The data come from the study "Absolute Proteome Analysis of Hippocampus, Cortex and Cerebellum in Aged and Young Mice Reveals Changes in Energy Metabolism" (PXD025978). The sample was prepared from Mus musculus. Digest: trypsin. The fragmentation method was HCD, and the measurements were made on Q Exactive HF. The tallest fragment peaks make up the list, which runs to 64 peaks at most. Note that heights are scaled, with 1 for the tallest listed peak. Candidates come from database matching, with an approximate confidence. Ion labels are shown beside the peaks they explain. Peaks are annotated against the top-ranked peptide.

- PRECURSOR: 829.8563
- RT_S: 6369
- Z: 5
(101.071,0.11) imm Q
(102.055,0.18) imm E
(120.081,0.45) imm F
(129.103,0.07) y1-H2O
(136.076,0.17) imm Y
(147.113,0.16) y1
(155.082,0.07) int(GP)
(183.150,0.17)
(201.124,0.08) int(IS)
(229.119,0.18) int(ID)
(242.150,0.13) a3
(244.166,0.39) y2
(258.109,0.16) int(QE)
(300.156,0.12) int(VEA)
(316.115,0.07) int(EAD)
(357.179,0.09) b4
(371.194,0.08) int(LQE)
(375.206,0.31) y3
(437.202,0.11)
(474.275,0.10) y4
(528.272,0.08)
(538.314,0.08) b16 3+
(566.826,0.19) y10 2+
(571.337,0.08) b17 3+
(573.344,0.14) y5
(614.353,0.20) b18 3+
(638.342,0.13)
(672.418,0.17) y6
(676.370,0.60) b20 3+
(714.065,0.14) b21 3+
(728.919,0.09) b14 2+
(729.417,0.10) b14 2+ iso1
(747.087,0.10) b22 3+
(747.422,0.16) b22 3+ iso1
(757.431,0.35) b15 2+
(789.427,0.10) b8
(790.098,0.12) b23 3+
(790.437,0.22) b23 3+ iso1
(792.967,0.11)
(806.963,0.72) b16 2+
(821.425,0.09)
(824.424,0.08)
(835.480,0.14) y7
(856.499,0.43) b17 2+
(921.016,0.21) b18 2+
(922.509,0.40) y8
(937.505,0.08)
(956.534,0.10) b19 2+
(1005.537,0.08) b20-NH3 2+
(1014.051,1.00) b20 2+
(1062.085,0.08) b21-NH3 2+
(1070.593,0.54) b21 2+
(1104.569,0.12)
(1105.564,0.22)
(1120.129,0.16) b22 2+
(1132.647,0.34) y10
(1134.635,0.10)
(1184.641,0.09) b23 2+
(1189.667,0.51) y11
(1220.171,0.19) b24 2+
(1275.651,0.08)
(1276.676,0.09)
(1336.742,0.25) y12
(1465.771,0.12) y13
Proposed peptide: TPASPVVHIRGLIDGVVEADLVEALQEFGPISYVVVMPK - secure
Molecular formula: C190H306N46O55S | Monoisotopic mass: 4144.2282 Da | Bond coverage: 25 of 38 | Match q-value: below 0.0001 | From protein: Heterogeneous nuclear ribonucleoprotein L (Hnrnpl, Q8R081) | Position in protein: 95-133 | Organism: Mus musculus | Order taken from the database: T1-S4, P5-H8, I9-D14, L25-Q26, P30-I31